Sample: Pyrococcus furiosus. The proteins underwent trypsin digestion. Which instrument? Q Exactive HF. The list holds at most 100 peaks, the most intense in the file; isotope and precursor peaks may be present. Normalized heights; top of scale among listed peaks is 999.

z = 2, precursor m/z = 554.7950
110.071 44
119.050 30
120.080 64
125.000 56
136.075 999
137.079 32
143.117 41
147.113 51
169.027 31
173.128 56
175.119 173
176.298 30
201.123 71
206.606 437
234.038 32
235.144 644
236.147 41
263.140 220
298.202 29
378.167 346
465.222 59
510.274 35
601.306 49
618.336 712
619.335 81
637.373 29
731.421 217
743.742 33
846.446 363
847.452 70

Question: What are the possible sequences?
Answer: YVDIPAFQR - 99%

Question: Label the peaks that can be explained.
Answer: 175.119: y1 | 618.336: y5 | 731.421: y6 | 846.446: y7 | 263.140: b2 | 378.167: b3 | 601.306: y5-17 | 235.144: a2 | 120.080: imm(F) | 136.075: imm(Y) | 137.079: imm(Y) isotope | 236.147: a2 isotope | 619.335: y5 isotope | 847.452: y7 isotope

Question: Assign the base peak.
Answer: Identity of m/z 136.075: imm(Y) - the immonium ion of tyrosine.

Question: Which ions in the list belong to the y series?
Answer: y1, y5, y6 and y7.

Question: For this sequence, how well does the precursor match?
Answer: Compared with the calculated m/z (554.7929), the error amounts to +3.7 ppm.